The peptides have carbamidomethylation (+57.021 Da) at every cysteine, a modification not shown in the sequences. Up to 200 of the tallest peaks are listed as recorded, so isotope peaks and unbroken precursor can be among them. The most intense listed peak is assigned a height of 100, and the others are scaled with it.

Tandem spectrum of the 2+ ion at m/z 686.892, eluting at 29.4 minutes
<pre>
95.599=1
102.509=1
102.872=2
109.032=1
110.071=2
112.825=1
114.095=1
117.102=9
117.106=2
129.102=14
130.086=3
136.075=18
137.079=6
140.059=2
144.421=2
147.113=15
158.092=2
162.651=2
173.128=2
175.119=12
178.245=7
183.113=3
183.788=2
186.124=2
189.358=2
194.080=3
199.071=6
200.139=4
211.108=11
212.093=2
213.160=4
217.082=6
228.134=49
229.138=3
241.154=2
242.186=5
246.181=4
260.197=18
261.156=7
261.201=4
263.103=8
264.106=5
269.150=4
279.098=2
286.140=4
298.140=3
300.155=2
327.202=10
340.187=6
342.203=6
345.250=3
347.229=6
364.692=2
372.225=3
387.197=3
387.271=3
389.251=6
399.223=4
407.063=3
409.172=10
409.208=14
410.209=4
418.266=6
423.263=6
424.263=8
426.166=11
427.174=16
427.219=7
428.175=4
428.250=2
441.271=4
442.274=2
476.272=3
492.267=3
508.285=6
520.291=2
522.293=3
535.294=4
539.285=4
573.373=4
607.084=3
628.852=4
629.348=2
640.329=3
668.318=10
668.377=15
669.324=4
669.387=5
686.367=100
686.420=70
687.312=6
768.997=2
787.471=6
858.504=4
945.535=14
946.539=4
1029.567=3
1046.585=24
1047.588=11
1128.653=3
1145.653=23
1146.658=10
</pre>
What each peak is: 147.113 -> y1; 261.156 -> y2; 389.251 -> y3; 573.373 -> y5; 787.471 -> y7; 858.504 -> y8; 945.535 -> y9; 1046.585 -> y10; 1145.653 -> y11; 228.134 -> b2; 327.202 -> b3; 428.250 -> b4; 129.102 -> y1-H2O; 130.086 -> y1-NH3; 372.225 -> y3-NH3; 1029.567 -> y10-NH3; 628.852 -> y12-NH3++; 211.108 -> b2-NH3; 200.139 -> a2; 286.140 -> internal AVD; 300.155 -> internal DAL; 399.223 -> internal VDAL; 229.138 -> b2 iso1; 629.348 -> y12-NH3++ iso1; 946.539 -> y9 iso1; 1047.588 -> y10 iso1; 1146.658 -> y11 iso1
Proposed peptides:
- VQVTSAVDALKNK, near certain
Modified residues: none
Formula: C59H105N17O20
Theoretical neutral mass: 1371.7722 Da
Matched intensity: 32%
Measured neutral mass: 1371.769 Da

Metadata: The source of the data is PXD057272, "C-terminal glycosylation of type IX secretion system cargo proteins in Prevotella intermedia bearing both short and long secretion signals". Organism: Prevotella intermedia ATCC 25611 = DSM 20706. Experimental condition: strain: ATCC 25611; medium: brain-heart infusion and tryptic soy broth with hemin, vitamin K and cysteine; time: 24 h growth. The proteins underwent trypsin digestion. Analysis was carried out on Orbitrap Fusion Lumos.